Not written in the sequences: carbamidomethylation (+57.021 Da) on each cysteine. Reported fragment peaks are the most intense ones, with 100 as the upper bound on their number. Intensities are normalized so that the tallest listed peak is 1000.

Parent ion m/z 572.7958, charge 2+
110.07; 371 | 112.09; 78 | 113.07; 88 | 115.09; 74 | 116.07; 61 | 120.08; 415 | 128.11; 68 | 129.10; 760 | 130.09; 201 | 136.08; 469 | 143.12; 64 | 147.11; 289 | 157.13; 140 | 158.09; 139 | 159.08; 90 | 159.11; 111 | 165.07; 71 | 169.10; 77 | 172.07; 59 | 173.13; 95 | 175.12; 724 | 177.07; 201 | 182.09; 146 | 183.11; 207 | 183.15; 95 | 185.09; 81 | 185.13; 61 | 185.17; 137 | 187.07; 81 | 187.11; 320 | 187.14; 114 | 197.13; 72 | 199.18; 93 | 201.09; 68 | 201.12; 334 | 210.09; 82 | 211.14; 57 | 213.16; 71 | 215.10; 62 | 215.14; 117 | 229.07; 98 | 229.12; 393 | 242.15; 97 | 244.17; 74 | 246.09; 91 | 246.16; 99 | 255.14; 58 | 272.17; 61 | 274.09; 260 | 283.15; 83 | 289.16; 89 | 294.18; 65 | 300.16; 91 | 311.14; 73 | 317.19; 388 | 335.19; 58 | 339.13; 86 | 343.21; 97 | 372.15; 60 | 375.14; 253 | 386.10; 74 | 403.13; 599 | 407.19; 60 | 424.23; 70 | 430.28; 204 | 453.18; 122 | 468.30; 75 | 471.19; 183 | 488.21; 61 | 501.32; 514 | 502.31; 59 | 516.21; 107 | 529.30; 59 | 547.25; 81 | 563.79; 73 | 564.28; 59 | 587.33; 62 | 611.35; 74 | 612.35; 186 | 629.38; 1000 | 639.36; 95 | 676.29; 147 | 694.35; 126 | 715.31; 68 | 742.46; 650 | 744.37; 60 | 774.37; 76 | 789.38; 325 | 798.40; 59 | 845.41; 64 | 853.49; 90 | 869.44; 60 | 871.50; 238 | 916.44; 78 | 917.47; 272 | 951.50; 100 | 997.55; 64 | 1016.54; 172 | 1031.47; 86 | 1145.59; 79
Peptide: [Formyl]-MNEIQAIAAR
Probability correct: 0.85
Elemental formula: C47H81N15O16S; Monoisotopic mass: 1143.5706 Da; Precursor mass error: +5.6 ppm; Explained intensity: 37%; Bonds covered: 8 of 9; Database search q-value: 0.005; Source protein: Laminin subunit beta-3 (LAMB3, Q13751); Taxon: Homo sapiens; Precursor neutral mass: 1143.577 Da
Ions assigned: 112.09 [R-NH3 immonium]; 158.09 [y1-NH3]; 175.12 [y1]; 246.09 [a2]; 246.16 [y2]; 274.09 [b2]; 317.19 [y3]; 375.14 [a3]; 386.10 [b3-NH3]; 403.13 [b3]; 430.28 [y4]; 501.32 [y5]; 516.21 [b4]; 563.79 [precursor-H2O 2+]; 564.28 [precursor-NH3 2+]; 612.35 [y6-NH3]; 629.38 [y6]; 715.31 [b6]; 742.46 [y7]; 853.49 [y8-H2O]; 871.50 [y8]

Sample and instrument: The biological source of the sample is Homo sapiens. Sample conditions: material: integrin adhesion complexes from keratinocytes; time: 72 h culture; extract: DTBP-crosslinked integrin adhesion complex isolation, in-gel trypsin digestion. Digestion protease: trypsin. These spectra were measured on Q Exactive HF.